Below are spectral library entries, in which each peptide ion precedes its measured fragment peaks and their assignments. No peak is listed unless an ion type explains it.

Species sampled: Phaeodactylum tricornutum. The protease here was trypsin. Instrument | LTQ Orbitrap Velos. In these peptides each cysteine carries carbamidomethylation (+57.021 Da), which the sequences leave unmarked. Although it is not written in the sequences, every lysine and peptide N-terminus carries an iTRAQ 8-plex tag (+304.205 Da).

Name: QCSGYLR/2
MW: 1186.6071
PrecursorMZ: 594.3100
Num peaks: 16
112.087 13 imm. R-NH3
133.043 8 imm. C(cam)
136.076 56 imm. Y
175.119 100 y1
271.176 16 y2-NH3
288.203 14 y2
305.092 7 internal-CSG
308.125 8 internal-SGY
433.269 33 b1
508.287 21 y4
565.305 7 a2
737.352 38 b4
738.328 10 y6-NH3
755.349 31 y6
872.418 21 a5
900.411 14 b5
Conf.: high

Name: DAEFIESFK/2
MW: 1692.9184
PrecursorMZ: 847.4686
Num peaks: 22
102.055 3 imm. E
201.087 4 internal-AE
277.118 4 internal-EF
305.210 12 cleaved tag
348.155 4 internal-AEF
420.236 100 b1
451.315 24 y1
463.278 10 a2
491.273 28 b2
592.320 17 a3
598.385 7 y2
620.315 78 b3
685.414 11 y3
739.389 21 a4
767.384 64 b4
814.453 8 y4
852.471 6 a5
880.468 19 b5
927.539 5 y5
1009.511 18 b6
1078.535 7 b7-H2O
1096.539 6 b7
Conf.: high

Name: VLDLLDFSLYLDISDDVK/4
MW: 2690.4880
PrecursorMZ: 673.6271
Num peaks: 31
136.076 29 imm. Y
201.123 11 internal-SL
229.118 13 internal-LD
235.108 4 internal-FS
249.160 8 internal-LY-CO
275.694 7 y2 2+
277.155 7 internal-LY
305.211 6 cleaved tag
332.123 8 internal-DFS-H2O
350.133 6 internal-DFS
364.184 5 internal-SLY
392.181 16 internal-YLD
404.277 21 b1
451.314 100 y1
505.259 5 internal-LYLD
517.363 9 b2
550.383 20 y2
632.388 53 b3
665.412 16 y3
745.472 48 b4
780.435 19 y4
849.464 5 y5-H2O
858.555 14 b5
867.466 40 y5
973.587 32 b6
980.559 7 y6
1095.582 17 y7
1120.658 7 b7
1189.674 18 b8-H2O
1207.681 11 b8
1320.763 8 b9
Conf.: high